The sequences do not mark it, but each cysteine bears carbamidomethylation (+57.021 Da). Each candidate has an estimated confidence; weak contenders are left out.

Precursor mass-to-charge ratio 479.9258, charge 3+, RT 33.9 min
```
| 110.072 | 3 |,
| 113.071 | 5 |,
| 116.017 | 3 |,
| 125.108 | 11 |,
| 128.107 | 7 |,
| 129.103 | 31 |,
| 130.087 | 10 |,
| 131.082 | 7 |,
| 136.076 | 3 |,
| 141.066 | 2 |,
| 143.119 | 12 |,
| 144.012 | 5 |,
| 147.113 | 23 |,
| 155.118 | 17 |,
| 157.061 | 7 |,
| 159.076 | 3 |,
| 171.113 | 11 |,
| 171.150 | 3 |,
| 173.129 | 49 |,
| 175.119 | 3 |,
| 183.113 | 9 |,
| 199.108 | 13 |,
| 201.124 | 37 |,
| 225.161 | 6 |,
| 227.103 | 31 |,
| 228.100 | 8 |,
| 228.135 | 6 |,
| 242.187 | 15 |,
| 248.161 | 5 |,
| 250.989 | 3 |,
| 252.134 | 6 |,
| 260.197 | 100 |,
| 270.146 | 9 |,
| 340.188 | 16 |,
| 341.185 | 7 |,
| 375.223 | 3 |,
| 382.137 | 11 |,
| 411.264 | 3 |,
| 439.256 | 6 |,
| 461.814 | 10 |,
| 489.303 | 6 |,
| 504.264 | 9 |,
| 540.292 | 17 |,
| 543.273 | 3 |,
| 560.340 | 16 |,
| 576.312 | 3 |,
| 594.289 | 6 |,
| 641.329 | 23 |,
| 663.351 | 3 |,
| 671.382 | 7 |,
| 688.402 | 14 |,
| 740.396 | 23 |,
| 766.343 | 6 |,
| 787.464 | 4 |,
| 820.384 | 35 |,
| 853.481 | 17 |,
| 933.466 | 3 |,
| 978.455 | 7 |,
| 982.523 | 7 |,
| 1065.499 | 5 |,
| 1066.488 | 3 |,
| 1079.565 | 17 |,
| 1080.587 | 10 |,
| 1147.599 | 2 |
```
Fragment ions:
147.113 y1+ +K
260.197 y2+ +L
375.223 y3+ +D
504.264 y4+ +E
641.329 y5+ +H
740.396 y6+ +V
853.481 y7+ +I
982.523 y8+ +E
540.292 y9++ +P
201.124 b2+ +LS
129.103 y1-H2O+
130.087 y1-NH3+
242.187 y2-H2O+
183.113 b2-H2O+
270.146 b3-H2O+
341.185 b4-H2O+
173.129 a2+
131.082 internal SA-CO
141.066 internal SA-H2O
159.076 internal SA
199.108 internal PE-CO
227.103 internal PE
340.188 internal PEI
382.137 internal HED
439.256 internal PEIV
576.312 internal PEIVH
110.072 immonium H
Putative IDs:
#1 LSSAPEIVHEDLK: 0.99
Precursor mass error: +3.1 ppm
Intensity explained: 63%
Protein: Cyclin-dependent kinase 16 (CDK16, Q00536)
Species: Homo sapiens
Order not shown by the fragments: L1-S2, S3-A4

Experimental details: Organism(s): Homo sapiens. Fragmentation mode: HCD.